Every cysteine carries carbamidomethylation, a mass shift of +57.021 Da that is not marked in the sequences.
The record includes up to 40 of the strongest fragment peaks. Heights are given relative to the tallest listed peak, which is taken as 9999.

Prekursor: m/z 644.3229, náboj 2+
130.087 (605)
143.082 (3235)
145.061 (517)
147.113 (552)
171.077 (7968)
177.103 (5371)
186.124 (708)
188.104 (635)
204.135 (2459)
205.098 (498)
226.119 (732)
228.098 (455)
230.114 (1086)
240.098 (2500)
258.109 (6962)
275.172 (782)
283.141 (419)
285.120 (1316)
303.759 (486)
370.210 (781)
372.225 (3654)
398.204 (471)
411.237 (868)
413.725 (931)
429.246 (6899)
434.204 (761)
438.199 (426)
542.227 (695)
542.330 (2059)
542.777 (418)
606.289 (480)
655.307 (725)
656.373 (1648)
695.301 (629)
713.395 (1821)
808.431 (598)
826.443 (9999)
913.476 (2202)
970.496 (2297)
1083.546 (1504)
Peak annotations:
130.087: y1-NH3
143.082: int P[Oxidation]G-CO
145.061: int GS
147.113: y1
171.077: int P[Oxidation]G
177.103: a2
186.124: y2-H2O
204.135: y2
205.098: b2
226.119: int GPA
240.098: int P[Oxidation]GS-H2O
258.109: int P[Oxidation]GS
275.172: y3
283.141: int GPAG
285.120: int P[Oxidation]GN
372.225: y4
398.204: int P[Oxidation]GNI
413.725: y9 2+
429.246: y5
542.330: y6
656.373: y7
713.395: y8
826.443: y9
913.476: y10
970.496: y11
1083.546: y12
Best hit: GFP[Oxidation]GSP[Oxidation]GNIGPAGK
Certainty: highly likely, 90%
PTMs: oxidation on P3 and oxidation on P6; Calculated mass: 1286.6255 Da; Precursor error: +4.4 ppm; Bonds covered: 12 of 13; Stretches of unproven order: G1-F2

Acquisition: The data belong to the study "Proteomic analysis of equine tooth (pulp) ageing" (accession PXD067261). The sample under study is from Equus caballus. Experimental condition: material: dental pulp of cheek tooth; extract: guanidine hydrochloride extract. Protein cleavage by trypsin. The instrument was Q Exactive HF.